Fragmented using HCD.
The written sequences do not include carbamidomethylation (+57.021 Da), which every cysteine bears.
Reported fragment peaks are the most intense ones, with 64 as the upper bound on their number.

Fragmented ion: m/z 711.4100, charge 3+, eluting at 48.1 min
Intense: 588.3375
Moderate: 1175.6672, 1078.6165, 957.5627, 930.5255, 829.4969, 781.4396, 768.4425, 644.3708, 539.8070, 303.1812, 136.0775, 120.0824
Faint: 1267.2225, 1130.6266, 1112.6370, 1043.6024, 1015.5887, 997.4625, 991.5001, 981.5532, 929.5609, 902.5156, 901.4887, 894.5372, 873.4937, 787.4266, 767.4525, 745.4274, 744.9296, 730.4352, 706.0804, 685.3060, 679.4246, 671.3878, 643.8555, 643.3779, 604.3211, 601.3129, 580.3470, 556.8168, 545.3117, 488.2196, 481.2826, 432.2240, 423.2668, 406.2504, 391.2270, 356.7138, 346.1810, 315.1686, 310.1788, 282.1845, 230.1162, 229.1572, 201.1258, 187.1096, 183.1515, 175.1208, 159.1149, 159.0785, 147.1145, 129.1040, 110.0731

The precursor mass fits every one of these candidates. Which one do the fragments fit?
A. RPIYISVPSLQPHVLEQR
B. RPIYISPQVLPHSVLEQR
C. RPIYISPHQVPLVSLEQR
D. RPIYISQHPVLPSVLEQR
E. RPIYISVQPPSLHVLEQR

E, namely RPIYISVQPPSLHVLEQR.

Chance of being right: 99%
Annotation: [(110.0731, "Imm-H"), (136.0775, "Imm-Y"), (159.1149, "internal-SV-CO"), (175.1208, "y1"), (187.1096, "internal-SV"), (201.1258, "internal-IS"), (303.1812, "y2"), (315.1686, "internal-SVQ"), (356.7138, "b6-H2O²⁺"), (391.2270, "y6²⁺"), (406.2504, "b7-H2O²⁺"), (432.2240, "y3"), (539.8070, "y9²⁺"), (545.3117, "y4"), (588.3375, "y10²⁺"), (643.8555, "y11-NH3²⁺"), (644.3708, "y5"), (730.4352, "b6"), (744.9296, "b13²⁺"), (745.4274, "y13²⁺"), (781.4396, "y6"), (829.4969, "b7"), (894.5372, "y7"), (957.5627, "b8"), (981.5532, "y8"), (1078.6165, "y9"), (1175.6672, "y10")]